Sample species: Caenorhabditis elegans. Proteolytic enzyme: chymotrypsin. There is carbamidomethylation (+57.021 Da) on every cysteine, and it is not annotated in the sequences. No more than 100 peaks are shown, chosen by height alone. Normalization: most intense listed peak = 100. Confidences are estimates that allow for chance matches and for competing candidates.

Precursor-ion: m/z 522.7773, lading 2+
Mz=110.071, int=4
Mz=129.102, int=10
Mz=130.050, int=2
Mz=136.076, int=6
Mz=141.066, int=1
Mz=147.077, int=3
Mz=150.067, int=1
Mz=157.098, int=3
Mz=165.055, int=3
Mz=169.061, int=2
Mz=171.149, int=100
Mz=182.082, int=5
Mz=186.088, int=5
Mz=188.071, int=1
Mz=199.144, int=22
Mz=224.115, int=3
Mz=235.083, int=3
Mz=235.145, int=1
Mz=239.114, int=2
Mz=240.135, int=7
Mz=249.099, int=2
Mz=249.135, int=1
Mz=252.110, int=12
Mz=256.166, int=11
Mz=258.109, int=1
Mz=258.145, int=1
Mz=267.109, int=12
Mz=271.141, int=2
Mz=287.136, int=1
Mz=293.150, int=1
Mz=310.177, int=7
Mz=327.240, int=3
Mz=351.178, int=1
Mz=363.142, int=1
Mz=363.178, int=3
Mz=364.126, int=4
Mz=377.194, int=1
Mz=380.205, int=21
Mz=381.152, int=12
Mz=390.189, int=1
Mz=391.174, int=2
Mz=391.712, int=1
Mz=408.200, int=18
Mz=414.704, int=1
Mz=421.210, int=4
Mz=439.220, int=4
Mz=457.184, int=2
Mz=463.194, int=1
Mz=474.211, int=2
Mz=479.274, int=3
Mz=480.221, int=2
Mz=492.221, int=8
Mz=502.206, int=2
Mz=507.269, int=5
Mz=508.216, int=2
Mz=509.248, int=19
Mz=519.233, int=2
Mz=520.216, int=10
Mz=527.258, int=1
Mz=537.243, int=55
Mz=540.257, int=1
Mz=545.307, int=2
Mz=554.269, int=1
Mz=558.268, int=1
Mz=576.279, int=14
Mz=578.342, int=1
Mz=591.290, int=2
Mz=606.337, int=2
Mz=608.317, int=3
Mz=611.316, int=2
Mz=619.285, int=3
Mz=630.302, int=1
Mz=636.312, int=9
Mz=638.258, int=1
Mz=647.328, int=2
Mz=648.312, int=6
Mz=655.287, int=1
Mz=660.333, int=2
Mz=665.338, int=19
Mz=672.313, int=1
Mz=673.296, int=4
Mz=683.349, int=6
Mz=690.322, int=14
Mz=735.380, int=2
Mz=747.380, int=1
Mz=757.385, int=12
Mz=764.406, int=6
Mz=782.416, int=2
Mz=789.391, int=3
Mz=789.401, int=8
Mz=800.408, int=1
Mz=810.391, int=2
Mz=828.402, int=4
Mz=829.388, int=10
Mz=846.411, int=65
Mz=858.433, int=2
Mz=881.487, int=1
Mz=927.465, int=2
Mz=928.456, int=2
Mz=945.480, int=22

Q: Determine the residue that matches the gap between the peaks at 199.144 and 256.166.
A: The gap equals 57.022 and corresponds to glycine (G), which has a residue mass of 57.021.

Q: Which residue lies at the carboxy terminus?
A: Residue: tyrosine (Y).

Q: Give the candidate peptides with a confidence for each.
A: VVGVNHEKY [near certain]

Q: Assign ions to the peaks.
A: immonium H (110.071); int VG-CO (129.102); immonium Y (136.076); int VG (157.098); a2 (171.149); y1 (182.082); b2 (199.144); int NH-CO (224.115); int HE-CO (239.114); int EK-H2O (240.135); int HE-H2O (249.099); int NH (252.110); b3 (256.166); int EK (258.145); int HE (267.109); int GVN (271.141); y2-NH3 (293.150); y2 (310.177); int VNH (351.178); int NHE-H2O (363.142); int NHE (381.152); int GVNH (408.200); y7-H2O++ (414.704); y3-H2O (421.210); y3 (439.220); int VNHE (480.221); int NHEK (509.248); y4-H2O (558.268); y4 (576.279); a6 (578.342); b6 (606.337); y5-H2O (672.313); y5-NH3 (673.296); y5 (690.322); b7 (735.380); y6 (789.391); y7-H2O (828.402); y7-NH3 (829.388); y7 (846.411); y8-H2O (927.465); y8-NH3 (928.456); y8 (945.480)

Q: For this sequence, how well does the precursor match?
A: Calc. m/z 522.7773, error +0.1 ppm.